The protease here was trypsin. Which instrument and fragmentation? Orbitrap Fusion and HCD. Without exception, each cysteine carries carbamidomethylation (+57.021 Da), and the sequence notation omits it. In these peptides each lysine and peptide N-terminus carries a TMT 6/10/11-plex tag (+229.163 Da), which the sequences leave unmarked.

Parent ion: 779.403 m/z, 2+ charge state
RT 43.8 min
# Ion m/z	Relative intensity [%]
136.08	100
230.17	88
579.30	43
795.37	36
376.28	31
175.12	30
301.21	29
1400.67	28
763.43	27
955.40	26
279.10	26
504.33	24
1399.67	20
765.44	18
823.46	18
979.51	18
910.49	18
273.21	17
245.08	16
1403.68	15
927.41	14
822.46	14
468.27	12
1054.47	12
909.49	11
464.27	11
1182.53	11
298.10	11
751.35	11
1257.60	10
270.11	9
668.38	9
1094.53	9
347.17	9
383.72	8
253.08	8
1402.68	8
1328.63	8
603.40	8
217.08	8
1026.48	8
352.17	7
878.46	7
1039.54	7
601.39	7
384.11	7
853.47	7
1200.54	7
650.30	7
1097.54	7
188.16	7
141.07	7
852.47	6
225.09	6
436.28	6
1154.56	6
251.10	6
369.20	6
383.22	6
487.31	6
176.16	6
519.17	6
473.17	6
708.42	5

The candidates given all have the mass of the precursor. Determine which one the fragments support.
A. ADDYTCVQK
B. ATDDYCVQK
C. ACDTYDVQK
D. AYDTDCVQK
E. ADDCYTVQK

Answer D: AYDTDCVQK. Matched ions (b and y): 10 for A, 10 for B, 8 for C, 15 for D and 8 for E.

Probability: 99%
What each peak is: 136.08 is Imm-Y, 217.08 is int(DT), 230.17 is intact tag, 251.10 is int(YD-CO), 273.21 is a1, 279.10 is int(YD), 301.21 is b1, 376.28 is y1, 436.28 is a2, 464.27 is b2, 487.31 is y2-NH3, 504.33 is y2, 579.30 is b3, 603.40 is y3, 763.43 is y4, 795.37 is b5, 878.46 is y5, 927.41 is a6, 955.40 is b6, 979.51 is y6, 1026.48 is a7, 1054.47 is b7, 1094.53 is y7, 1182.53 is b8, 1257.60 is y8